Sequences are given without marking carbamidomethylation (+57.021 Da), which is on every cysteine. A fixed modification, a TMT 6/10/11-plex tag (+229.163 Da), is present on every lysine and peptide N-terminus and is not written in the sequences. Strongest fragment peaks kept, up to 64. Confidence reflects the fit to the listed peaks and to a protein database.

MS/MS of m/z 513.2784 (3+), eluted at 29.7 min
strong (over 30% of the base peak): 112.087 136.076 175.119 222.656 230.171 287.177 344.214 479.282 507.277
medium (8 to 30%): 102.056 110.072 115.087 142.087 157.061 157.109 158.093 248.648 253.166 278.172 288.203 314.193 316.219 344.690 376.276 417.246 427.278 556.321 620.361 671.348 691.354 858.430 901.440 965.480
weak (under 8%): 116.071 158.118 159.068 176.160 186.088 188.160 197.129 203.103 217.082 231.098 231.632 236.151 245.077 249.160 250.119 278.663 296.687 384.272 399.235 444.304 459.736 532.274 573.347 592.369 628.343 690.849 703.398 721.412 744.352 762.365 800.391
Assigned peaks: 175.119 y_1+, 444.304 y_3+, 222.656 y_3++, 573.347 y_4+, 287.177 y_4++, 344.690 y_5++, 459.736 y_7++, 344.214 b_1+, 507.277 b_2+, 620.361 b_3+, 721.412 b_4+, 965.480 b_6+, 157.109 y_1-H2O+, 158.093 y_1-NH3+, 314.193 y_2-NH3+, 427.278 y_3-NH3+, 556.321 y_4-NH3+, 278.172 y_4-H2O++, 278.663 y_4-NH3++, 671.348 y_5-NH3+, 800.391 y_6-NH3+, 901.440 y_7-NH3+, 703.398 b_4-H2O+, 316.219 a_1+, 479.282 a_2+, 592.369 a_3+, 203.103 int TE-CO, 217.082 int ED-CO, 231.098 int TE, 245.077 int ED, 399.235 int ELR, 102.056 imm(E), 112.087 imm(R-NH3), 136.076 imm(Y), 230.171 tag ion
Potential peptides:
1) NYITEDELRR - very strong, 99%
Modified residues: only the fixed ones; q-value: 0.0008; Protein match: Alpha-actinin-1 (Actn1, Q7TPR4); Residues: 841-850

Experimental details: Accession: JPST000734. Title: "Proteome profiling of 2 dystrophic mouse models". The material is from Mus musculus. The sample: strain: C57BL/6 background; material: tibialis anterior muscle; health: mixed: healthy and Duchenne muscular dystrophy models; time: 16 weeks of age; multiplexed genotypes: wild type, mdx, mdx52 (3 mice each); fraction: IEF fraction 61. Protease: trypsin. Mass spectrometer Q Exactive, fragmentation HCD.